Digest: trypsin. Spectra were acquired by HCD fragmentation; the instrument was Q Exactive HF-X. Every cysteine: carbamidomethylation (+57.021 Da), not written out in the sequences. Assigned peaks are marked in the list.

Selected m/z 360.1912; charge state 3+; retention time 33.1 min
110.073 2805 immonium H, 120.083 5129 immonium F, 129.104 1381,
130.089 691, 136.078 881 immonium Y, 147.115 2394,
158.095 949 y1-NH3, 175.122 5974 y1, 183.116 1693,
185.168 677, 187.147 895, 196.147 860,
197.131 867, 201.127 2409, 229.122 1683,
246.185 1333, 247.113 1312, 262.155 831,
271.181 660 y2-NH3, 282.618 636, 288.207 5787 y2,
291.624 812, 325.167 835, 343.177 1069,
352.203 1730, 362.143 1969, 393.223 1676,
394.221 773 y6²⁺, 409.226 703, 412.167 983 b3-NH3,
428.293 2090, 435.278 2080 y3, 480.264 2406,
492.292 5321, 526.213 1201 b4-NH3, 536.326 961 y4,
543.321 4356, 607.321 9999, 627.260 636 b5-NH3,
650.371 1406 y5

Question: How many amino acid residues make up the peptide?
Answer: 8 residues in total.

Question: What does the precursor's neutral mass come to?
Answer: In daltons, 1077.552, from (m/z − 1.00728) × 3.

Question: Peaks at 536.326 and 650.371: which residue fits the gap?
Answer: The observed gap, 114.045, agrees with the residue mass of asparagine (N), 114.043.

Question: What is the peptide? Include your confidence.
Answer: QYHNTFLR
Match probability: 99%

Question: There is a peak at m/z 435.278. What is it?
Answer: The ion observed at m/z 435.278 is y3. It represents the last 3 residues (FLR), charge 1+.

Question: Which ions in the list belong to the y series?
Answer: y1, y2, y3, y4, y5 and y6.